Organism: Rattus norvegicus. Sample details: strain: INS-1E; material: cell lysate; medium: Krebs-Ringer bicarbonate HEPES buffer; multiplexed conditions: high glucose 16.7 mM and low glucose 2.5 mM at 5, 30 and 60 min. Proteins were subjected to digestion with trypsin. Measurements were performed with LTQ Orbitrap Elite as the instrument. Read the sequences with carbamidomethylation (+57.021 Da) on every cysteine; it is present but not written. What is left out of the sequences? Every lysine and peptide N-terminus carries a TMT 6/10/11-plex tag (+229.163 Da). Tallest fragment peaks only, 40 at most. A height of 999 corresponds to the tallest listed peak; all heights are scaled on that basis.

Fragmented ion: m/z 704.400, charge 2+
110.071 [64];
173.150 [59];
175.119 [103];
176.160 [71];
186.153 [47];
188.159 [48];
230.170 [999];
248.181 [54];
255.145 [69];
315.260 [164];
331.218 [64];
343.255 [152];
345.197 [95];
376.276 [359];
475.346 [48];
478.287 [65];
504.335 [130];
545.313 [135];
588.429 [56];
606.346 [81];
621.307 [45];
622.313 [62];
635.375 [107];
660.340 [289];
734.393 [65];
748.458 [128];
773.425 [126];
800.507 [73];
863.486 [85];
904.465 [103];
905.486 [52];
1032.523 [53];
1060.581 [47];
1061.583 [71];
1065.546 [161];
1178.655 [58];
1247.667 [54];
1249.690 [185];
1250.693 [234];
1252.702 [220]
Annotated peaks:
- y1 +K, 376.276
- y2 +Q, 504.335
- y3 +M, 635.375
- y4 +L, 748.458
- y5 +D, 863.486
- y7 +SD, 1065.546
- b1 +I, 343.255
- b3 +SD, 545.313
- b4 +D, 660.340
- b5 +L, 773.425
- b6 +M, 904.465
- b7 +Q, 1032.523
- a1, 315.260
- intact tag, 230.170
Best candidate: ISDDLMQK
ID confidence: secure
PTMs: only the fixed ones; Calculated mass: 1406.7845 Da; Explained intensity: 59%; Bond coverage: 6 of 7; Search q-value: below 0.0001; Protein match: 26S proteasome non-ATPase regulatory subunit 3 (Psmd3, A6HIT6); Organism: Rattus norvegicus; Order taken from the database: S2-D3